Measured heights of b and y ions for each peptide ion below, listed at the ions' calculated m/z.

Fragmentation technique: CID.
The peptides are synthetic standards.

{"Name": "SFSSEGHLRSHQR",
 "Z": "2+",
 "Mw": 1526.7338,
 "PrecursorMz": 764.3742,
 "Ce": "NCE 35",
 "peaks": [[235.11,2,"b2"],[303.18,5,"y2"],[423.19,2,"b8^2"],[440.24,11,"y3"],[467.26,5,"y7^2"],[495.77,100,"y8^2"],[527.27,35,"y4"],[538.21,2,"b5"],[560.29,8,"y9^2"],[595.24,4,"b6"],[603.81,7,"y10^2"],[613.29,7,"b11^2"],[647.32,8,"y11^2"],[677.32,21,"b12^2"],[683.37,5,"y5"],[720.86,5,"y12^2"],[732.29,23,"b7"],[796.45,3,"y6"],[845.38,11,"b8"],[990.53,2,"y8"],[1001.48,19,"b9"],[1088.51,5,"b10"],[1119.58,1,"y9"],[1225.57,17,"b11"],[1353.63,24,"b12"]]}

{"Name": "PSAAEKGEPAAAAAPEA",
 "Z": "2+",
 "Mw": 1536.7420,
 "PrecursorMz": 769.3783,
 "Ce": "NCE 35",
 "peaks": [[316.15,49,"y3"],[327.17,2,"b4"],[387.19,12,"y4"],[456.21,3,"b5"],[458.22,3,"y5"],[529.26,3,"y6"],[540.77,6,"b12^2"],[541.78,1,"y12^2"],[576.29,7,"b13^2"],[584.30,6,"b6"],[600.30,3,"y7"],[611.81,25,"b14^2"],[641.33,5,"b7"],[641.82,1,"y14^2"],[660.33,4,"b15^2"],[677.34,2,"y15^2"],[720.85,2,"y16^2"],[724.85,20,"b16^2"],[938.46,5,"b10"],[954.45,5,"y11"],[1009.49,13,"b11"],[1080.53,12,"b12"],[1082.55,2,"y12"],[1151.57,22,"b13"],[1222.61,100,"b14"]]}

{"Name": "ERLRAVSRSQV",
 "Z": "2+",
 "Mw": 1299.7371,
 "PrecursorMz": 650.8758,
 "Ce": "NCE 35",
 "peaks": [[286.15,4,"b2"],[484.79,30,"b8^2"],[489.28,7,"y4"],[508.30,7,"y9^2"],[528.31,7,"b9^2"],[576.31,4,"y5"],[586.35,93,"y10^2"],[592.34,100,"b10^2"],[746.42,15,"y7"],[1015.60,11,"y9"]]}

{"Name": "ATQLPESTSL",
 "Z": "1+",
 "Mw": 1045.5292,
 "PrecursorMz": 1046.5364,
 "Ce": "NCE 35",
 "peaks": [[414.23,4,"b4"],[633.31,100,"y6"],[640.33,7,"b6"],[727.36,8,"b7"],[746.39,17,"y7"],[828.41,26,"b8"],[874.45,7,"y8"],[915.44,19,"b9"]]}